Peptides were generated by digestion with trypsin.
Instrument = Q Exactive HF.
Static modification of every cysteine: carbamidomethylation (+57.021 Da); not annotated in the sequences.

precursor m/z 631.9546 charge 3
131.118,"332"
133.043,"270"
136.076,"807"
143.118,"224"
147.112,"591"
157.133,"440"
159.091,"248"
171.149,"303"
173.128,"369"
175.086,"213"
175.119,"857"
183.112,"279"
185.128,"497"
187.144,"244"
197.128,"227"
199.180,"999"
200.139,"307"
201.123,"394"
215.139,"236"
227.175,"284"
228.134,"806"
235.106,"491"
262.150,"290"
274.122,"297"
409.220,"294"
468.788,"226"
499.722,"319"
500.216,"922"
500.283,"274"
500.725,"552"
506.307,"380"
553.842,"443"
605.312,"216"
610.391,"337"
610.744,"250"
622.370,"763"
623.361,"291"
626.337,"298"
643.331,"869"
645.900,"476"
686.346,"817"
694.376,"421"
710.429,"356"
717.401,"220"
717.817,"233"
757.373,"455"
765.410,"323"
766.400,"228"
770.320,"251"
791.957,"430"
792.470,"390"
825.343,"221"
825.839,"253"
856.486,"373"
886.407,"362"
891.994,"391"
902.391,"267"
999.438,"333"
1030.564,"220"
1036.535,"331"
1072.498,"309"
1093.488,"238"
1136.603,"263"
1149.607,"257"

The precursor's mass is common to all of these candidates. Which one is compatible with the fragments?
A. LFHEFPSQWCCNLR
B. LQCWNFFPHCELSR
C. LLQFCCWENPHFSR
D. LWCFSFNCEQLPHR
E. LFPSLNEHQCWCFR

C, which is LLQFCCWENPHFSR.

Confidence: confident, 99%
Annotated peaks: immonium C(cam) at 133.043; immonium W at 159.091; y_1 at 175.119; a_2 at 199.180; b_2 at 227.175; y_2 at 262.150; y_3 at 409.220; y_5 at 643.331; y_6 at 757.373; y_11++ at 770.320; y_12-H2O++ at 825.343; y_12-NH3++ at 825.839; y_7 at 886.407; y_8 at 1072.498